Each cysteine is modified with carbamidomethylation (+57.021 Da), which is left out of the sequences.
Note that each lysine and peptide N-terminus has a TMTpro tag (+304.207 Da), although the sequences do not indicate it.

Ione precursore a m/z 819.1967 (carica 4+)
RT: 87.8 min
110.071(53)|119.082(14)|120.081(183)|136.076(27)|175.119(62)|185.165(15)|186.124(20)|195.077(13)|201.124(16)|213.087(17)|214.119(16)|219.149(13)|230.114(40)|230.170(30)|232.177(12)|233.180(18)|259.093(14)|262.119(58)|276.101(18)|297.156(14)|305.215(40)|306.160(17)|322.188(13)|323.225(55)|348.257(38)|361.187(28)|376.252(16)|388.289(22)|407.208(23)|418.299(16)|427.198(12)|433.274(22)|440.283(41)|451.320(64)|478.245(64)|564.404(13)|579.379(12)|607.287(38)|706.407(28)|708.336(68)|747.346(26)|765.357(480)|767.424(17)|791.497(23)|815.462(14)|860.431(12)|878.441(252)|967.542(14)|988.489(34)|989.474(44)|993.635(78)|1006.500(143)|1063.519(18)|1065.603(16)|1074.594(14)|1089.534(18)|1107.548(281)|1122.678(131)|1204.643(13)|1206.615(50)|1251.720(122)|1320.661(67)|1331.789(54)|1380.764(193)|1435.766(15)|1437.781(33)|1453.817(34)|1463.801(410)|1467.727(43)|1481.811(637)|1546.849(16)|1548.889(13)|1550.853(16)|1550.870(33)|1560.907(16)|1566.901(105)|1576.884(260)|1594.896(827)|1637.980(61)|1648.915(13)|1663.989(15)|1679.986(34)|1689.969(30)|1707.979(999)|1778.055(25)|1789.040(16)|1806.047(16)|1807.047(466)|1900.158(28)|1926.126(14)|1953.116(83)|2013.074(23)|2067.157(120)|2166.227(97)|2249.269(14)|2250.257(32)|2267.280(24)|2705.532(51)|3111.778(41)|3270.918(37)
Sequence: QQKEEETILVFNVTQLGTEATMR, 99%
Error: +0.2 ppm | Explained intensity: 81% | Cleavages seen: 21 of 22 | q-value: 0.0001 | Source protein: Vacuolar protein sorting 13 homolog C (Vps13c, A0A8I5ZMR7) | Taxon: Rattus norvegicus | Measured neutral mass: 3272.758 Da
Fragment ions: 1707.979: b9 | 1594.896: b8 | 1481.811: b7 | 765.357: y7 | 1807.047: b10 | 1463.801: b7-H2O | 1107.548: y10 | 1576.884: b8-H2O | 878.441: y8 | 1380.764: b6 | 120.081: imm F | 1006.500: y9 | 1122.678: b4 | 1251.720: b5 | 1566.901: a8 | 993.635: b3 | 708.336: y6 | 1320.661: y12 | 478.245: y4 | 175.119: y1 | 262.119: FN internal | 1206.615: y11 | 989.474: y9-NH3 | 1467.727: y13 | 305.215: intact tag | 230.114: TQ internal | 607.287: y5 | 1679.986: a9 | 988.489: y9-H2O | 1453.817: a7 | 2250.257: b14-H2O | 1689.969: b9-H2O | 361.187: VFN internal | 747.346: y7-H2O | 407.208: y3 | 433.274: b1 | 186.124: NV-CO internal | 1089.534: y10-H2O | 306.160: y2 | 214.119: NV internal | 1789.040: b10-H2O | 201.124: VT internal | 259.093: EE internal | 860.431: y8-H2O

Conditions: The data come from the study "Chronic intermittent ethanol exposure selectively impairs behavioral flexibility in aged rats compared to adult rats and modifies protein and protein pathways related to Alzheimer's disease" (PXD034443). Derived from Rattus norvegicus. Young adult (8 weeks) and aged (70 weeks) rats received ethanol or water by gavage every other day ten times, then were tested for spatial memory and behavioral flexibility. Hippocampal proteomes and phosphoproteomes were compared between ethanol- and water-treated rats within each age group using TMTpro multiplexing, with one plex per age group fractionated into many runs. Recorded for this sample: material: hippocampus; time: aged (70 weeks old at start); tmt mix: ethanol gavage and water gavage rats; fraction: 3. Proteins were digested with trypsin. Analysis was carried out on Q Exactive HF.